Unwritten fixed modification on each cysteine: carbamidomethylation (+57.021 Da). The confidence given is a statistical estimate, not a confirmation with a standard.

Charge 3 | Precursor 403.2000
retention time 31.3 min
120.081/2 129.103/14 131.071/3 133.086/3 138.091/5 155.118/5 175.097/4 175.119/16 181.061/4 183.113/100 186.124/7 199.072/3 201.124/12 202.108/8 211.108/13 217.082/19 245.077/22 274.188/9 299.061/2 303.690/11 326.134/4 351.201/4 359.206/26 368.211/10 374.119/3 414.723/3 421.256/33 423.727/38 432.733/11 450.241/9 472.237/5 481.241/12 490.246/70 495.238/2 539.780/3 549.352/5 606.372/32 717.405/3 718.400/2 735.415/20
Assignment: EVDEEGKFVR
Est. probability: 90%
Competing matches: none
Calculated monoisotopic mass: 1206.5881 Da
Error: -8.2 ppm
Matched intensity: 68%
From protein: Prelamin-A/C (LMNA, P02545)
Location: 444-453
Observed mass: 1206.578 Da
Order not fixed by the main ion series: none
Ions assigned: 490.246 y8 2+, 423.727 y7-H2O 2+, 421.256 y3, 606.372 y5, 359.206 y6-H2O 2+, 245.077 internal DE, 735.415 y6, 217.082 internal DE-CO, 175.119 y1, 211.108 b2-H2O, 201.124 a2, 481.241 y8-H2O 2+, 432.733 y7 2+, 303.690 y5 2+, 368.211 y6 2+, 274.188 y2, 186.124 internal GK, 549.352 y4, 326.134 b3-H2O, 717.405 y6-H2O, 374.119 internal DEE, 539.780 y9 2+, 120.081 F immonium

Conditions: In terms of species, the sample is from Homo sapiens. For these spectra the fragmentation method was HCD.